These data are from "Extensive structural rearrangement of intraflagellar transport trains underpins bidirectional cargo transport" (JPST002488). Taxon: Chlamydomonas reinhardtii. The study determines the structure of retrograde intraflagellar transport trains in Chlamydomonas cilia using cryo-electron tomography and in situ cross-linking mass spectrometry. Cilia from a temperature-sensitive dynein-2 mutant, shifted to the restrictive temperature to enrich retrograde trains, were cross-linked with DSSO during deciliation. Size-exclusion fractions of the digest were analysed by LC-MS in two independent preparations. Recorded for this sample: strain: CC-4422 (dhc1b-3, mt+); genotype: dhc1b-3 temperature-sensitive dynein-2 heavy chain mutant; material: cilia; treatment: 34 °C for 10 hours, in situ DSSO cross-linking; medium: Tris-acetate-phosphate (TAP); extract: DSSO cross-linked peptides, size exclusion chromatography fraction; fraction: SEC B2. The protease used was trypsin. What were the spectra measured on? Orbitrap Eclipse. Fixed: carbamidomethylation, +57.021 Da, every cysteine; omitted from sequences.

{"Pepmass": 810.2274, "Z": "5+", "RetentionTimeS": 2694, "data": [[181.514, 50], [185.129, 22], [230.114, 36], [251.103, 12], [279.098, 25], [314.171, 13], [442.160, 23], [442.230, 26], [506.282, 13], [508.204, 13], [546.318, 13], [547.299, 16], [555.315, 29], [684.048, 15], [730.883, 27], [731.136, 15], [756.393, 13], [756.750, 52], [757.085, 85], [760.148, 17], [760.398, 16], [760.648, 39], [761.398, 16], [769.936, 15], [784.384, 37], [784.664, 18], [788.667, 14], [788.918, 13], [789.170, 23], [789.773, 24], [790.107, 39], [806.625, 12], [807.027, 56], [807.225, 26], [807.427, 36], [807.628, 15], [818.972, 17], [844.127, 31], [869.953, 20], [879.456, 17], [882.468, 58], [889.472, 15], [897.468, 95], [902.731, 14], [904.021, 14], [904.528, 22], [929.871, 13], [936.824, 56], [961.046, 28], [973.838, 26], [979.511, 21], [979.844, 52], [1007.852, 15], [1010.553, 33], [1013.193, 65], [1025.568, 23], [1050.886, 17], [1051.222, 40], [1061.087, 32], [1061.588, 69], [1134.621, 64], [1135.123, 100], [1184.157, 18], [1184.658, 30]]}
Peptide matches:
* IAEQLGDGLLTQYDYVFAENGLVAHKEGKELAVQSLK 99%
Modifications: none | Elemental formula: C182H288N46O58 | Bonds covered: 18 of 36 | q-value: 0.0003 | Measured neutral mass: 4046.101 Da | Order taken from the database: I1-A2, G6-G8, G21-L22, V23-K37
Fragment assignments: 818.972 y15 2+, 546.318 y15 3+, 904.021 y17 2+, 961.046 y18 2+, 1025.568 y19 2+, 684.048 y19 3+, 1061.087 y20 2+, 1134.621 y21 2+, 756.750 y21 3+, 1184.157 y22 2+, 789.773 y22 3+, 844.127 y23 3+, 882.468 y24 3+, 936.824 y25 3+, 979.511 y26 3+, 1013.193 y27 3+, 1050.886 y28 3+, 185.129 b2, 314.171 b3, 442.230 b4, 555.315 b5, 784.384 b8, 897.468 b9, 1010.553 b10, 1184.658 y11-NH3, 879.456 b9-H2O, 756.393 a8, 806.625 precursor-H2O 5+, 230.114 int. TQ, 251.103 int. YD-CO, 279.098 int. YD, 442.160 int. YDY, 508.204 int. TQYD, 757.085 y21 3+ 13C, 790.107 y22 3+ 13C, 904.528 y17 2+ 13C, 979.844 y26 3+ 13C, 1051.222 y28 3+ 13C, 1061.588 y20 2+ 13C, 1135.123 y21 2+ 13C